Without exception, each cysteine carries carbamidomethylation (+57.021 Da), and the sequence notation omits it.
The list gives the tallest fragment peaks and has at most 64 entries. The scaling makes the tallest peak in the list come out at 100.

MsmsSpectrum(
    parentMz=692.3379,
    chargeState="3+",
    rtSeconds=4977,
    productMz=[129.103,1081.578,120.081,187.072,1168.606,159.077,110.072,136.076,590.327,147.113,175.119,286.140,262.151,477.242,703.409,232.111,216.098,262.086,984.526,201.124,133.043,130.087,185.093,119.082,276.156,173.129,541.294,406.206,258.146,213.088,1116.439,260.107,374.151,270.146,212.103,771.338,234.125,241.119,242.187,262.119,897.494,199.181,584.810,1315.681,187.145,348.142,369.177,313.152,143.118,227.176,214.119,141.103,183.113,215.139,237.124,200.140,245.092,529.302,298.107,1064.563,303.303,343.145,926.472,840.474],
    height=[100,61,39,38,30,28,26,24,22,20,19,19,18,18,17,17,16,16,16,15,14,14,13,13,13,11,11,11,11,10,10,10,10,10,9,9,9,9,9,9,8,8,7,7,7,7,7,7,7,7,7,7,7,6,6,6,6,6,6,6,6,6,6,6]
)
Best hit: DAVTCVNFSPSGHLLASGSR
Posterior probability: 0.99
Other candidates: nothing close
Mods: only the fixed ones; Precursor error: +0.8 ppm; Explained intensity: 63%; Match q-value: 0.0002; Protein: POC1 centriolar protein homolog A (Poc1a, Q8JZX3); Location: 62-81; Taxon: Mus musculus; Precursor neutral mass: 2073.992 Da; Residues whose order the peaks leave open: D1-A2, T4-N7, S17-G18
Annotated peaks: 110.072 is immonium H, 120.081 is immonium F, 133.043 is immonium C(cam), 159.077 is a2, 173.129 is internal VT-CO, 175.119 is y1, 183.113 is internal VT-H2O, 185.093 is internal SP, 187.072 is b2, 199.181 is internal LL-CO, 201.124 is internal VT, 214.119 is internal VN, 216.098 is internal ASG, 227.176 is internal LL, 232.111 is internal CV-CO, 234.125 is internal NF-CO, 258.146 is a3, 260.107 is internal CV, 262.086 is internal TC, 262.119 is internal NF, 262.151 is y2, 286.140 is b3, 369.177 is b4-H2O, 374.151 is internal CVN, 406.206 is y4, 477.242 is y5, 541.294 is y11²⁺, 584.810 is y12²⁺, 590.327 is y6, 703.409 is y7, 840.474 is y8, 897.494 is y9, 984.526 is y10, 1064.563 is y11-NH3, 1081.578 is y11, 1168.606 is y12, 1315.681 is y13

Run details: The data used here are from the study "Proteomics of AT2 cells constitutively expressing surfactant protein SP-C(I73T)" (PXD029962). Source organism: Mus musculus. Peptides were generated by digestion with trypsin. Measured on Q Exactive HF (HCD).